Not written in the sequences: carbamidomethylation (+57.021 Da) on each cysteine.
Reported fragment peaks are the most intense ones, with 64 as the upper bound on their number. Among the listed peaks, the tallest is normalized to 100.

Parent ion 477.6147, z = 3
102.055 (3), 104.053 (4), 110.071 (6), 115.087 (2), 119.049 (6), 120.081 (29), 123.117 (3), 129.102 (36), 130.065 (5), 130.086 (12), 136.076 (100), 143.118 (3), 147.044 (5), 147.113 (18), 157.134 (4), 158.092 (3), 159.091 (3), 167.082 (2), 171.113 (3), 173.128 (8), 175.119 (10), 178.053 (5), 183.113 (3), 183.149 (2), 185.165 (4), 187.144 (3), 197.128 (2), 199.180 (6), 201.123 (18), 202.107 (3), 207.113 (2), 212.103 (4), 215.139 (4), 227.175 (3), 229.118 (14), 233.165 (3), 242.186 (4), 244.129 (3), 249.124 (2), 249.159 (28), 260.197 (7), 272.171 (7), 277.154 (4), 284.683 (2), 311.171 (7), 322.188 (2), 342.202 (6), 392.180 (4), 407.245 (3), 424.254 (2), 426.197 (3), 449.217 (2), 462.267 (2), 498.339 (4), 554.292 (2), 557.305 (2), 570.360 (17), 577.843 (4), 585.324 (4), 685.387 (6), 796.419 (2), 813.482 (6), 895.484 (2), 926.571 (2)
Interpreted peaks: 147.113: y1 +K, 260.197: y2 +I, 570.360: y5 +PNV, 685.387: y6 +D, 813.482: y7 +K, 407.245: y7²⁺, 926.571: y8 +L, 577.843: y10²⁺ +DL, 277.154: b2 +YL, 392.180: b3 +D, 129.102: y1-H2O, 130.086: y1-NH3, 242.186: y2-H2O, 249.159: a2, 199.180: int(LL-CO), 201.123: int(LD-CO), 212.103: int(PN), 227.175: int(LL), 229.118: int(LD), 244.129: int(KD), 311.171: int(PNV), 342.202: int(LDL), 424.254: int(PNVI), 426.197: int(DPNV), 136.076: immonium Y
Call: YLDLLKDPNVIK (0.99)
Elemental formula: C67H111N15O19 | Calculated monoisotopic mass: 1429.8181 Da | Intensity explained: 66% | Bonds covered: 8 of 11 | Measured neutral mass: 1429.822 Da

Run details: enzyme=trypsin. Tandem mass spectra were obtained on Q Exactive by means of HCD fragmentation.